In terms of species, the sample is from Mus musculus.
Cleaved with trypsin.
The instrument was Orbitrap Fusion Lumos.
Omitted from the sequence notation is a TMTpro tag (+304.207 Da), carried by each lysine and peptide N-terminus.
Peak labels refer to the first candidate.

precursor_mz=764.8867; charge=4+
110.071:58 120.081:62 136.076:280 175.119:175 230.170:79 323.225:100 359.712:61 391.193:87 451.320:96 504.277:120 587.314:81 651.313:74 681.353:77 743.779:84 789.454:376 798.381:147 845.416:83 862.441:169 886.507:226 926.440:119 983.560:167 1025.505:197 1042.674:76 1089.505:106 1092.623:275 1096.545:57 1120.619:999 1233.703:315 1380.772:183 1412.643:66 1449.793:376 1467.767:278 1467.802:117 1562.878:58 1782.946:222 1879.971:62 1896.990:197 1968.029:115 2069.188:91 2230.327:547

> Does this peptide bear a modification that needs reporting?
Yes, it is modified: oxidation on M19.

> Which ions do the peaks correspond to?
175.119	y1 +R
391.193	y3 +TD
504.277	y4 +L
651.313	y5 +M[+15.9949]
798.381	y6 +F
926.440	y7 +Q
1089.505	y8 +Y
359.712	b3 2+ +RQE
789.454	b4 +A
886.507	b5 +P
983.560	b6 +P
1120.619	b7 +H
1233.703	b8 +I
1380.772	b9 +F
1467.802	b10 +S
1782.946	b13 +ISD
1896.990	b14 +N
1968.029	b15 +A
587.314	y5-CH4SO
862.441	y7-CH4SO
1025.505	y8-CH4SO
1096.545	y9-CH4SO
1412.643	y12-CH4SO
1449.793	b10-H2O
1562.878	b11-H2O
1879.971	b14-NH3
1092.623	a7
110.071	immonium H
120.081	immonium F
136.076	immonium Y

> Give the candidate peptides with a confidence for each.
RQEAPPHIFSISDNAYQFM[+15.9949]LTDR, probability 99%

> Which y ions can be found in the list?
y1, y3, y4, y5, y6, y7 and y8.

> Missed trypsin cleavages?
Yes, 1; the enzyme did not cut after R1.